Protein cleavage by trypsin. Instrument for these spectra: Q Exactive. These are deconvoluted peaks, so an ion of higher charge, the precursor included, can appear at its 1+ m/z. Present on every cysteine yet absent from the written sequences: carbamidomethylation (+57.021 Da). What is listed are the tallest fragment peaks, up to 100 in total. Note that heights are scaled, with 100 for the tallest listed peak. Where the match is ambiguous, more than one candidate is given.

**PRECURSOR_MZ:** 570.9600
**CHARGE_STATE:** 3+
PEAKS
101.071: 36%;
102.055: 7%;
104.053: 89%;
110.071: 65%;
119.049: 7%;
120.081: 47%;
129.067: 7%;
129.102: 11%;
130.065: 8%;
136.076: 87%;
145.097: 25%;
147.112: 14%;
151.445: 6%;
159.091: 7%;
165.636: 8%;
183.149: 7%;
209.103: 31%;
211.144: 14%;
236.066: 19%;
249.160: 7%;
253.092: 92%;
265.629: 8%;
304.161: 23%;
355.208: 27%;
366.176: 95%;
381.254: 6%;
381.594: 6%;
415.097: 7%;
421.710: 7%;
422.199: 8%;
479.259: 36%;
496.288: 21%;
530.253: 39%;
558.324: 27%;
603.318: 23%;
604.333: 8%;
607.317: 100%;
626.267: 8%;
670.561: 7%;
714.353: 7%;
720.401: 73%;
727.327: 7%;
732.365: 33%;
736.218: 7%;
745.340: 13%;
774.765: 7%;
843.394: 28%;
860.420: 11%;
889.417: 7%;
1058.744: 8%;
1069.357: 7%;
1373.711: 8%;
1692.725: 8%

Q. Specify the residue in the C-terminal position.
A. Lysine, written K.

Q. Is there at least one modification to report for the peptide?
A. No, there is none to report.

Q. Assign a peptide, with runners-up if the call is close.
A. DHLLQLMQEFTHAK (0.99)

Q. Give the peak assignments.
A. 101.071: immonium Q | 102.055: immonium E | 104.053: immonium M | 110.071: immonium H | 120.081: immonium F | 129.102: y1-18 | 147.112: y1 | 209.103: internal-HA | 253.092: b2 | 304.161: b5^2 | 355.208: y3 | 366.176: b3 | 421.710: y7-18^2 | 422.199: y7-17^2 | 479.259: b4 | 603.318: y5 | 607.317: b5 | 714.353: y6-18 | 720.401: b6 | 732.365: y6 | 843.394: y7-17 | 860.420: y7